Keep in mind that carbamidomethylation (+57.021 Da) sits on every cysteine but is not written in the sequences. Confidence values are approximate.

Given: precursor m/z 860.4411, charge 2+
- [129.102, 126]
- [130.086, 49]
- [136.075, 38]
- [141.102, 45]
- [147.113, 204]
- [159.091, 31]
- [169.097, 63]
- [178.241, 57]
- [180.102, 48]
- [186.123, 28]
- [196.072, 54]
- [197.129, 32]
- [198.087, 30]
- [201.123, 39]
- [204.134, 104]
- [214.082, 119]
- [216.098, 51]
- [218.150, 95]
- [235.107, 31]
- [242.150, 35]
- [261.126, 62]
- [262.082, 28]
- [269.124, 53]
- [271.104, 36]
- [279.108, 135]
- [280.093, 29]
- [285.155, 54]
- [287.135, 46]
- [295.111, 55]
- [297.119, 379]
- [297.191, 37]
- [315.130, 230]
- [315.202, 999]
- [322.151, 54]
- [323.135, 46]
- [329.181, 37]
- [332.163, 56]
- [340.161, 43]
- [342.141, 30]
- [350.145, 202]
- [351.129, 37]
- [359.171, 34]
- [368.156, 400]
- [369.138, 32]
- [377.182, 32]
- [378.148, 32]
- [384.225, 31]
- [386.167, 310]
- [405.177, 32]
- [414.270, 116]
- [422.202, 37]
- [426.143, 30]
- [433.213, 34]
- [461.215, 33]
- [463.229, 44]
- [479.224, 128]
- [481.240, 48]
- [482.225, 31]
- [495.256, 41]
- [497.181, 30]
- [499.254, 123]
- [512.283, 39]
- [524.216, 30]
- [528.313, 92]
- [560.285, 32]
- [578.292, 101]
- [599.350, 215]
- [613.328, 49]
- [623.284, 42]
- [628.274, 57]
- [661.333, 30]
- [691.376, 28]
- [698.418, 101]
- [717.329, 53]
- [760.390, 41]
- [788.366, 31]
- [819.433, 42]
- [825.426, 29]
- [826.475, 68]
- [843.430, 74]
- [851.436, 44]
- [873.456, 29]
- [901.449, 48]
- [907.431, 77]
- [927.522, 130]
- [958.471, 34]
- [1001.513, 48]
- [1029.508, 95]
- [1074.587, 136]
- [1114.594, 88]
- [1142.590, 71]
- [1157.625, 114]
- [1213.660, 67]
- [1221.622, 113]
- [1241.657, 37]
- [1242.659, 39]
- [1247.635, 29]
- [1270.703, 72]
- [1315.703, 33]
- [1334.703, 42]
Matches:
* [+42.0106]-GNTAIM[+15.9949]FTQVANVPAK (confidence 0.85)
Mods: acetylation on the N-terminus and oxidation on M6; Molecular formula: C75H122N20O24S; Calculated monoisotopic mass: 1718.8662 Da; Intensity explained: 65%; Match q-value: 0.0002; Stretches of unproven order: G1-N2
Fragment ions: 147.113 -> y(1), 218.150 -> y(2), 315.202 -> y(3), 414.270 -> y(4), 528.313 -> y(5), 599.350 -> y(6), 698.418 -> y(7), 826.475 -> y(8), 927.522 -> y(9), 1074.587 -> y(10), 1221.622 -> y(11), 1334.703 -> y(12), 214.082 -> b(2), 315.130 -> b(3), 386.167 -> b(4), 499.254 -> b(5), 129.102 -> y(1)-H2O, 130.086 -> y(1)-NH3, 201.123 -> y(2)-NH3, 297.191 -> y(3)-H2O, 1157.625 -> y(11)-CH4SO, 196.072 -> b(2)-H2O, 297.119 -> b(3)-H2O, 368.156 -> b(4)-H2O, 369.138 -> b(4)-NH3, 481.240 -> b(5)-H2O, 482.225 -> b(5)-NH3, 628.274 -> b(6)-H2O, 287.135 -> a(3), 851.436 -> parent-H2O^2, 141.102 -> internal PA-CO, 169.097 -> internal PA, 197.129 -> internal VP, 198.087 -> internal NT-H2O, 216.098 -> internal NT, 261.126 -> internal IM[+15.9949], 285.155 -> internal VAN, 295.111 -> internal M[+15.9949]F, 329.181 -> internal TQV, 332.163 -> internal AIM[+15.9949], 359.171 -> internal FTQ-H2O, 377.182 -> internal FTQ, 384.225 -> internal VANV, 433.213 -> internal TAIM[+15.9949], 524.216 -> internal M[+15.9949]FTQ

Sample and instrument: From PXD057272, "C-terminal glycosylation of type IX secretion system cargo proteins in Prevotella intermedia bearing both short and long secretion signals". Biological source: Prevotella intermedia ATCC 25611 = DSM 20706. Experimental condition: strain: ATCC 25611; medium: brain-heart infusion and tryptic soy broth with hemin, vitamin K and cysteine; time: 24 h growth. Peptides were produced with trypsin as the protease. Instrument for these spectra: Orbitrap Fusion Lumos.